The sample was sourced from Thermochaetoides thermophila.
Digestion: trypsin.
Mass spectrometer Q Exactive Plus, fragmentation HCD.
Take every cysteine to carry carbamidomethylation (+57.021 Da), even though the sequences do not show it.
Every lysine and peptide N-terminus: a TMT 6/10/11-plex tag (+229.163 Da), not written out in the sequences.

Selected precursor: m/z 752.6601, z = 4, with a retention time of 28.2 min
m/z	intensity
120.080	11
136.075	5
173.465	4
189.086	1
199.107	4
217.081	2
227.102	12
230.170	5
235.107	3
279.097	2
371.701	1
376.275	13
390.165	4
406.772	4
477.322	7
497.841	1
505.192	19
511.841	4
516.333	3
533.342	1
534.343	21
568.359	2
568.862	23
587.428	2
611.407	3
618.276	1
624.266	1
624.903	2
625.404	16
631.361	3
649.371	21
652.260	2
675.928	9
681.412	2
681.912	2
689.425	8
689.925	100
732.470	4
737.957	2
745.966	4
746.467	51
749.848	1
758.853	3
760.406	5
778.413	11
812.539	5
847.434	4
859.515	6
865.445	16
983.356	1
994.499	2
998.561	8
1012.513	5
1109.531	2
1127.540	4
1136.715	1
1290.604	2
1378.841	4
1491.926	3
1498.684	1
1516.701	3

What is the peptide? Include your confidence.
KGPAPLNLEIPEYDFSEDGTK
Match probability: 99%

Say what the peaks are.
| m/z | ion |
|---|---|
| 120.08 | imm. F |
| 136.08 | imm. Y |
| 189.09 | int(SE-CO) |
| 199.11 | int(PE-CO) |
| 217.08 | int(SE) |
| 227.10 | int(PE) |
| 230.17 | tag ion |
| 235.11 | int(FS) |
| 279.10 | int(YD) |
| 376.28 | y1 |
| 390.17 | int(PEY) |
| 406.77 | b4++ |
| 477.32 | y2 |
| 505.19 | int(PEYD) |
| 511.84 | b6++ |
| 516.33 | y3-H2O |
| 534.34 | y3 |
| 568.86 | b7++ |
| 587.43 | b1 |
| 625.40 | b8++ |
| 631.36 | y4-H2O |
| 649.37 | y4 |
| 652.26 | int(PEYDF) |
| 681.41 | b9-NH3++ |
| 681.91 | b9-NH3++ 13C |
| 689.93 | b9++ |
| 737.96 | b10-NH3++ |
| 746.47 | b10++ |
| 749.85 | y11-H2O++ |
| 758.85 | y11++ |
| 760.41 | y5-H2O |
| 778.41 | y5 |
| 812.54 | b4 |
| 847.43 | y6-H2O |
| 859.52 | b12++ |
| 865.45 | y6 |
| 994.50 | y7-H2O |
| 998.56 | b14++ |
| 1012.51 | y7 |
| 1109.53 | y8-H2O |
| 1127.54 | y8 |
| 1136.72 | b7 |
| 1290.60 | y9 |
| 1378.84 | b9 |
| 1491.93 | b10 |
| 1498.68 | y11-H2O |
| 1516.70 | y11 |

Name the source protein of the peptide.
Cytochrome b-c1 complex subunit Rieske, mitochondrial (CTHT_0036520, G0S7E0, Chaetomium thermophilum), residues 211 to 231.

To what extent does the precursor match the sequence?
Expected m/z 752.6612; deviation -1.5 ppm.

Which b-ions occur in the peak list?
b1, b4, b6, b7, b8, b9, b10, b12 and b14.

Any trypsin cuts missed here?
1 (after K1).